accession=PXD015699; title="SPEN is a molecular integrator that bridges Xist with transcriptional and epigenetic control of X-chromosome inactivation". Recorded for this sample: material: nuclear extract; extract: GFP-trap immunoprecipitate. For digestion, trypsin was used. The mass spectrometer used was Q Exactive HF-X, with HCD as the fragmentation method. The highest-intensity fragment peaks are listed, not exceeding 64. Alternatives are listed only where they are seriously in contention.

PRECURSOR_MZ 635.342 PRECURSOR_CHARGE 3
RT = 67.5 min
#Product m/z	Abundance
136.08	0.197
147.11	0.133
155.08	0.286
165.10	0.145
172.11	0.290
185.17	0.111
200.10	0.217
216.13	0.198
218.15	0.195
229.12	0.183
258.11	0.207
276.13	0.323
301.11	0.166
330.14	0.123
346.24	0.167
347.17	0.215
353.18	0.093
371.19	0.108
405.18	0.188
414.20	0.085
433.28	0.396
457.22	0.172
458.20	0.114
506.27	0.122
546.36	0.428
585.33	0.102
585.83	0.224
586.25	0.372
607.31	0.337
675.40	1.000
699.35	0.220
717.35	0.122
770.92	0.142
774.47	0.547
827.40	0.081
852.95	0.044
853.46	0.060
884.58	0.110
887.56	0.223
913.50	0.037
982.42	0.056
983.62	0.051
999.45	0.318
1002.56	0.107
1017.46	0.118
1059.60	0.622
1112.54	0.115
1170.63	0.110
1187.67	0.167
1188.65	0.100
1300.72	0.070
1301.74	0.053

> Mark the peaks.
y1 = 147.11, y2 = 218.15, y3 = 346.24, y4 = 433.28, y5 = 546.36, y6 = 675.40, y7 = 774.47, y8 = 887.56, y10 = 1059.60, y11 = 1187.67, b2 = 200.10, b3 = 347.17, b6 = 717.35, b9 = 1017.46, y11-17 = 1170.63, y11-18(2+) = 585.33, y11-17(2+) = 585.83, y14-17(2+) = 770.92, b3-17 = 330.14, b4-18 = 457.22, b4-17 = 458.20, b5-18 = 586.25, b6-18 = 699.35, b7-18 = 827.40, b9-18 = 999.45, b10-18 = 1112.54, a2 = 172.11, int SK = 216.13, int DL = 229.12, int QE = 258.11, int FQ = 276.13, int QGD = 301.11, int QEL-18 = 353.18, int QEL = 371.19, int FQE = 405.18, int LQGD = 414.20

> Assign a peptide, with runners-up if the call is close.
{"QAFQELQGDLVELSKAK": "confident"}

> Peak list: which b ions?
b2, b3, b6 and b9.

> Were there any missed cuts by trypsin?
1, after K15.